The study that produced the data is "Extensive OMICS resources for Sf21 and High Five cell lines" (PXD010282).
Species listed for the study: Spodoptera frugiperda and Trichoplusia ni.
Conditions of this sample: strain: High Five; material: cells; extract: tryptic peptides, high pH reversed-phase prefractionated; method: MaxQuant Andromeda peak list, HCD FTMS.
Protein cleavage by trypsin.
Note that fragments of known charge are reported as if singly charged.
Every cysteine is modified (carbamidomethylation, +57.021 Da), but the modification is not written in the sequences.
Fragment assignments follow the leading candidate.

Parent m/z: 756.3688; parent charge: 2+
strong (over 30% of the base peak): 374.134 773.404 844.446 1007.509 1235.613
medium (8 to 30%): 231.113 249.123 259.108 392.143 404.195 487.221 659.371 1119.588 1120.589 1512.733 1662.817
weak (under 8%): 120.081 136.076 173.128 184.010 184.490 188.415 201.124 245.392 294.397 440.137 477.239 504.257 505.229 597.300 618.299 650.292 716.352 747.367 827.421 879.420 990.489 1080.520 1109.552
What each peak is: 120.081: immonium F, 136.076: immonium Y, 249.123: a2, 259.108: b2-H2O, 374.134: b3-H2O, 392.143: b3, 404.195: y3, 487.221: b4-H2O, 504.257: y8++, 505.229: b4, 650.292: b5-H2O, 659.371: y5, 747.367: p-H2O++, 773.404: y6, 827.421: y7-NH3, 844.446: y7, 990.489: y8-NH3, 1007.509: y8, 1120.589: y9, 1235.613: y10
Proposed sequence: EFDLYANVRPCK [99%]
Modifications: only the fixed ones; Chemical formula: C67H102N18O20S; Calculated mass: 1510.7238 Da; Precursor mass error: -0.5 ppm; Backbone bonds with an ion: 7 of 11; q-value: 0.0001; Stretches of unproven order: E1-F2, V8-R9, P10-K12